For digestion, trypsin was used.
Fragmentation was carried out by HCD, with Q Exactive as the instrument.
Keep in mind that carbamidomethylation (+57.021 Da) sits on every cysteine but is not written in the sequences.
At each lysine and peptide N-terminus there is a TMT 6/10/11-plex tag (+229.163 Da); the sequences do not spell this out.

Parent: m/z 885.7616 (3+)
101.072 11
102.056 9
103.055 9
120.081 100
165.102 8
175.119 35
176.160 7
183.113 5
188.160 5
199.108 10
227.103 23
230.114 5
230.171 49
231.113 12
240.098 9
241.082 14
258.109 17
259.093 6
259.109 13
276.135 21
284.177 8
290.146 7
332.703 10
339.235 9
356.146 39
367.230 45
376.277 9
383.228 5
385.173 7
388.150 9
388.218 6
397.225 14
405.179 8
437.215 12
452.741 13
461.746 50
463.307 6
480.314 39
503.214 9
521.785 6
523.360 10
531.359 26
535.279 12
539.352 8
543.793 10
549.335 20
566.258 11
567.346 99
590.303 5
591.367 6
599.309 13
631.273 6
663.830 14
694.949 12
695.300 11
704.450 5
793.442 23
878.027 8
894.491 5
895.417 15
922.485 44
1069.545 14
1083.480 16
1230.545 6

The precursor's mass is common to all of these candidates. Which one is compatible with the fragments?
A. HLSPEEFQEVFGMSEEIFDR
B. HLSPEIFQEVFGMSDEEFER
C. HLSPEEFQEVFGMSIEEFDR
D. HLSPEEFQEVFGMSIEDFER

Select C (HLSPEEFQEVFGMSIEEFDR). A count of matched b and y ions gives 19 for A, 8 for B, 21 for C and 19 for D.

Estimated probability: 99%
Identified fragments: imm. F = 120.081 | b3 = 567.346 | b6(2+) = 461.746 | intact tag = 230.171 | b1 = 367.230 | b6 = 922.485 | b2 = 480.314 | int(PEE) = 356.146 | y1 = 175.119 | int(PE) = 227.103 | b5 = 793.442 | int(FQ) = 276.135 | b3-H2O = 549.335 | int(QE) = 258.109 | y9 = 1083.480 | y7 = 895.417 | int(EE-H2O) = 241.082 | b5(2+) = 397.225 | b7 = 1069.545 | b9(2+) = 663.830 | b6-H2O(2+) = 452.741 | b8(2+) = 599.309 | b7(2+) = 535.279 | y3 = 437.215 | y5 = 695.300 | imm. Q = 101.072 | y4 = 566.258 | b4(2+) = 332.703 | int(PE-CO) = 199.108 | a1 = 339.235 | int(QE-H2O) = 240.098 | int(PEEF) = 503.214 | imm. E = 102.056 | int(EFQ) = 405.179 | b3(2+) = 284.177 | a3 = 539.352 | y2 = 290.146 | int(PEEFQ) = 631.273 | y10 = 1230.545 | int(EE) = 259.093 | b5-H2O(2+) = 388.218 | int(QE-CO) = 230.114 | a6 = 894.491 | b8-H2O(2+) = 590.303